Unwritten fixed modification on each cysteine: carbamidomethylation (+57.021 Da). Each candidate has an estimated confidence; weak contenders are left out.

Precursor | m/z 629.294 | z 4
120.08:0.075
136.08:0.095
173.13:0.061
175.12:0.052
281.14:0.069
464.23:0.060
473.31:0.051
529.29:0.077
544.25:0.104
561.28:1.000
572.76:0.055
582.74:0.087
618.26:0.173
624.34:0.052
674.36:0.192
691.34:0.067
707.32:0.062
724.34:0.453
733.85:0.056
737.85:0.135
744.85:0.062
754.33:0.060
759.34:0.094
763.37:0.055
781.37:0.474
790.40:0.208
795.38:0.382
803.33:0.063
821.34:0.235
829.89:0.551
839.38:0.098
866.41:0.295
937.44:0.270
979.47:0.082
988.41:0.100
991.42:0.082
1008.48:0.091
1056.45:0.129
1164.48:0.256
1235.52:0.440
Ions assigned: {"y4": 561.28, "y5": 724.34, "b12": 1235.52, "y6": 795.38, "y7": 866.41, "y8": 937.44, "b11": 1164.48, "b8": 821.34, "b12^2": 618.26, "y4-NH3": 544.25, "imm. Y": 136.08, "y9": 1008.48, "b11^2": 582.74, "y4^2": 281.14, "b8-H2O": 803.33, "y5-NH3": 707.32, "y3": 464.23, "y1": 175.12}
Best hit: APHSPDSEVDEAIASAAAAYPAW(diox)R, 40%
Neutral mass: 2513.147 Da

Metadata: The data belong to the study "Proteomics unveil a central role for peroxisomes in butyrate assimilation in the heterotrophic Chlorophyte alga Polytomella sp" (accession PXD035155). Sample origin: Polytomella sp. SAG 198.80. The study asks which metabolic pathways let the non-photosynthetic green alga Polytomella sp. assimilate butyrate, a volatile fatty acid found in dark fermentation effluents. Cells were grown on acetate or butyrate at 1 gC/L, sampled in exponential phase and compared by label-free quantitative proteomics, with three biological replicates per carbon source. The proteins underwent trypsin digestion. Instrument = Q Exactive HF.